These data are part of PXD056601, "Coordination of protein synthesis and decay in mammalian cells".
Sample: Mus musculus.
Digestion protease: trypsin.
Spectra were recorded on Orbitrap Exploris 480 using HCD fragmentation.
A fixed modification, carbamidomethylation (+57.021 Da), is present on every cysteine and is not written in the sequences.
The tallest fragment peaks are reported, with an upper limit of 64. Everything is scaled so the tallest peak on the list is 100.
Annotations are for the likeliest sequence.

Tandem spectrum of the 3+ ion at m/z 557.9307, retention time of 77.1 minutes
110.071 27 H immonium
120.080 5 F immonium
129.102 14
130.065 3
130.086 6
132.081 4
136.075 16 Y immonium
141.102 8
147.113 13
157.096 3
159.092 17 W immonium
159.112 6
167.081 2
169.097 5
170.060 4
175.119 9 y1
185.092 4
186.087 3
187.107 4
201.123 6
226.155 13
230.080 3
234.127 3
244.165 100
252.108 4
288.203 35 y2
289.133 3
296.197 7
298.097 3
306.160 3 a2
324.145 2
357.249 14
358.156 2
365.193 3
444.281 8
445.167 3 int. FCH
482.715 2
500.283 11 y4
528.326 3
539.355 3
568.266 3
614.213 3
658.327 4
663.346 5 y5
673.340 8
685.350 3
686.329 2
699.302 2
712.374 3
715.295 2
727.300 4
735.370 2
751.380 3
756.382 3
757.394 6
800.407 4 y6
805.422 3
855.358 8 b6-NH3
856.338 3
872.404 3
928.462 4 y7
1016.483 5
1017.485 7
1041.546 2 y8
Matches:
- WFCHIQHYPDIR (confidence 0.99)
Modifications: only the fixed ones
Elemental formula: C78H106N22O18S
Order taken from the database: W1-H4, P9-D10